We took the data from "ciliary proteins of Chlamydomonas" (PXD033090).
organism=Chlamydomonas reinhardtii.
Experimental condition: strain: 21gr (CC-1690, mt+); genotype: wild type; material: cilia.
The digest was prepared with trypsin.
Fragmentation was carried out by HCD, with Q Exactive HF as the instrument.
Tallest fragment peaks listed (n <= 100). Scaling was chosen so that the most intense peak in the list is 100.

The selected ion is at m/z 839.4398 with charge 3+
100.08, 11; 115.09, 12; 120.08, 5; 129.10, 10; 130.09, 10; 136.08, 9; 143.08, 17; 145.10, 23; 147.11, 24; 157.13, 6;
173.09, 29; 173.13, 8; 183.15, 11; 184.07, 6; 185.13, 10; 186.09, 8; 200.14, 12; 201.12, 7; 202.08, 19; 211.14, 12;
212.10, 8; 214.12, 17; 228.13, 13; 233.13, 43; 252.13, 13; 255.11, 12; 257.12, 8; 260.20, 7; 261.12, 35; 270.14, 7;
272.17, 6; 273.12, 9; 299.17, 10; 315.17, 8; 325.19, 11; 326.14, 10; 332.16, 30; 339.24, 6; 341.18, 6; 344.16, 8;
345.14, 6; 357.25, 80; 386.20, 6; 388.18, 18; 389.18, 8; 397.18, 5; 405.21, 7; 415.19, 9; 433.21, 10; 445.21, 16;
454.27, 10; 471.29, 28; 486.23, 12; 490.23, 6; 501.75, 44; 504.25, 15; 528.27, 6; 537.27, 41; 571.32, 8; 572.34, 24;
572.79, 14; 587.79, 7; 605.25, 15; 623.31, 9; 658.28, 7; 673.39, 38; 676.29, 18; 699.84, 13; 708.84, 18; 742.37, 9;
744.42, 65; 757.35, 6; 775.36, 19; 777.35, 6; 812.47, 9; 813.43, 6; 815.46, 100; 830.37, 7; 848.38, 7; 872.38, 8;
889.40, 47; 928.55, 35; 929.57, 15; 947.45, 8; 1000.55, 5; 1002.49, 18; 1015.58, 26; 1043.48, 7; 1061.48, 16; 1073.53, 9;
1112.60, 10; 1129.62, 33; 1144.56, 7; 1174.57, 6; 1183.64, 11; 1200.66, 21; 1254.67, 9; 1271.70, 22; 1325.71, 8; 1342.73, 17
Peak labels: y1 at 147.11, y2 at 260.20, y3 at 357.25, y4 at 471.29, y5 at 572.34, y6 at 673.39, y7 at 744.42, y8 at 815.46, y9 at 928.55, y10 at 1015.58, y11 at 1129.62, y12 at 1200.66, y13 at 1271.70, y14 at 1342.73, b2 at 173.09, b3 at 270.14, b4 at 433.21, b5 at 504.25, b9 at 848.38, b10 at 947.45, b11 at 1061.48, b12 at 1174.57, y1-H2O at 129.10, y1-NH3 at 130.09, y3-H2O at 339.24, y4-NH3 at 454.27, y11-NH3 at 1112.60, y12-NH3 at 1183.64, y13-NH3 at 1254.67, y14-NH3 at 1325.71, b3-H2O at 252.13, b4-H2O at 415.19, b5-H2O at 486.23, b9-H2O at 830.37, b11-H2O at 1043.48, a2 at 145.10, a4 at 405.21, int AA-CO at 115.09, int AA at 143.08, int IA-CO at 157.13, int SL-CO at 173.13, int PL-CO at 183.15, int NS-H2O at 184.07, int IA at 185.13, int AN at 186.09, int NI-CO at 200.14, int SL at 201.12, int NS at 202.08, int PL at 211.14, int NP at 212.10, int VN at 214.12, int NI at 228.13, int PY-CO at 233.13, int ANS-H2O at 255.11, int AAN at 257.12, int PY at 261.12, int ANS at 273.12, int NIA at 299.17, int NSL at 315.17, int NPL at 325.19, int PYA at 332.16, int AANS at 344.16, int AGTD at 345.14, int ANSL at 386.20, int ATTN at 388.18, int PYAG at 389.18, int PYAGT at 490.23, int PYAGTD at 605.25, immonium Y at 136.08
Peptide matches: {"ATPYAGTDAVNIAAANSLAATTNPLK": "high, 98%"}
Mods: none
Monoisotopic mass: 2515.2918 Da
Precursor error: +2.3 ppm
Intensity explained: 74%
Backbone bonds with an ion: 21 of 25
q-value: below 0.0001
Neutral mass: 2515.298 Da
Stretches of unproven order: A1-T2, G6-A9